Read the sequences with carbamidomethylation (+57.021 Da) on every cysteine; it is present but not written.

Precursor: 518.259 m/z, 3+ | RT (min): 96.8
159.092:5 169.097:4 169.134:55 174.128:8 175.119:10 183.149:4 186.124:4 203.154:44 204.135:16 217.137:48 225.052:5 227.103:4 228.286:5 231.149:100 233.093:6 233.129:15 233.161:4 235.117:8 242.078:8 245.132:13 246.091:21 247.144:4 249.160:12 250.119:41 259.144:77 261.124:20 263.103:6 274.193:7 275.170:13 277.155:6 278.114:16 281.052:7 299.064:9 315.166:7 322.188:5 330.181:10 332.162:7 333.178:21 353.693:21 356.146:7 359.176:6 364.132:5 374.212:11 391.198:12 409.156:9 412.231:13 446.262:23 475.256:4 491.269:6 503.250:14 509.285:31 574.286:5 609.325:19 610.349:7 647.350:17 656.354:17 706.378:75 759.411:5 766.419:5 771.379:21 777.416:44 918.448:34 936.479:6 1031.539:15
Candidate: IMNYLFDFPHGAK
P(correct): 98%
Elemental formula: C74H105N17O18S
Monoisotopic mass: 1551.7544 Da
Share of listed intensity explained: 19%
Bond coverage: 9 of 12
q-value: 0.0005
Observed mass: 1551.755 Da
Residues whose order the peaks leave open: I1-M2, G11-K13
Peak assignments: 217.137 a2+, 245.132 b2+, 275.170 y3+, 359.176 b3+, 412.231 y4+, 509.285 y5+, 656.354 y6+, 771.379 y7+, 918.448 y8+, 1031.539 y9+

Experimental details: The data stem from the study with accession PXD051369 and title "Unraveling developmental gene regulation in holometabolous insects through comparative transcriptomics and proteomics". Organism(s): Bombyx mori. The digesting enzyme was trypsin. Data were collected with HCD fragmentation on Orbitrap Exploris 480.